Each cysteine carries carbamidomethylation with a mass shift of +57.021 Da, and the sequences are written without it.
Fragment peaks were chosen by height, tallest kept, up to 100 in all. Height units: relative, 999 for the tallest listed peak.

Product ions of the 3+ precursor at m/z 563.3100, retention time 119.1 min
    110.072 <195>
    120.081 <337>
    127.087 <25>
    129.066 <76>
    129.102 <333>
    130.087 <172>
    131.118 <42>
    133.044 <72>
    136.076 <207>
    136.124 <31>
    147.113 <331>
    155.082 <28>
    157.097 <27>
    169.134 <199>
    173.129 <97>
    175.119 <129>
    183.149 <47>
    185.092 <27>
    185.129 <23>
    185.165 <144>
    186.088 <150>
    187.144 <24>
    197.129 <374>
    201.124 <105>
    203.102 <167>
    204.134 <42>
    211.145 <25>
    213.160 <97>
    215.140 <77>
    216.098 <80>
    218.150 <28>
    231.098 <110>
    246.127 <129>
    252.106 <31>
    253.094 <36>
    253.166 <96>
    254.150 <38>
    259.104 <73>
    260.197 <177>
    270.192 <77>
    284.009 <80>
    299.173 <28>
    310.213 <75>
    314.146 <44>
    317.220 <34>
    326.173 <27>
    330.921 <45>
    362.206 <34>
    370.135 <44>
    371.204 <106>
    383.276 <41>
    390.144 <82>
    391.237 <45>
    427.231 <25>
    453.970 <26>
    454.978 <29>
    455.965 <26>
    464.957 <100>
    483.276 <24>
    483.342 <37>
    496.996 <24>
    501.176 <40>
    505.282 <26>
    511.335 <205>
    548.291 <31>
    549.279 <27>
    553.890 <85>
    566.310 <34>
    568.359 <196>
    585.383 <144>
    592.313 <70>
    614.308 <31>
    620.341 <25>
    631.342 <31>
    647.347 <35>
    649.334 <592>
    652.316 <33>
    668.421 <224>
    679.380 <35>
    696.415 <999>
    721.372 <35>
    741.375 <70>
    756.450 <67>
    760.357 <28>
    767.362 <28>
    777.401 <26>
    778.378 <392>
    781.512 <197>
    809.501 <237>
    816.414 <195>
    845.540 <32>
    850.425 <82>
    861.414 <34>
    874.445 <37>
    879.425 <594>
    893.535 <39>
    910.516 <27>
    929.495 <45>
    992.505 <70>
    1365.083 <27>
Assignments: 127.09 [b2-NH3++]; 129.10 [y1-H2O+]; 130.09 [y1-NH3+]; 147.11 [y1+]; 186.09 [int. QG]; 187.14 [int. IT-CO]; 197.13 [int. IT-H2O]; 203.10 [int. TE-CO]; 215.14 [int. IT]; 231.10 [int. TE]; 253.17 [b2-NH3+]; 259.10 [int. GSN]; 260.20 [y2+]; 270.19 [b2+]; 299.17 [int. LQG]; 314.15 [int. QGQ]; 383.28 [b3+]; 390.14 [int. GSNM]; 391.24 [y3+]; 427.23 [int. LQGQ]; 483.34 [a4+]; 505.28 [y4+]; 511.34 [b4+]; 568.36 [b5+]; 592.31 [y5+]; 649.33 [y6+]; 668.42 [a6+]; 696.42 [b6+]; 778.38 [y7+]; 809.50 [b7+]; 861.41 [y8-H2O+]; 879.43 [y8+]; 992.51 [y9+]
Peptide matches:
  LRLQGQITEGSNMIK (99%)
Mods: none | Formula: C71H126N22O23S | Theoretical neutral mass: 1686.9087 Da | From protein: Histone acetyltransferase KAT7 (KAT7, O95251) | Position in protein: 324-338 | Protein's organism: Homo sapiens | Observed mass: 1686.908 Da | Order not shown by the fragments: L1-R2

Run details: Source species: Homo sapiens. The proteins had been digested by trypsin. Fragmentation: HCD.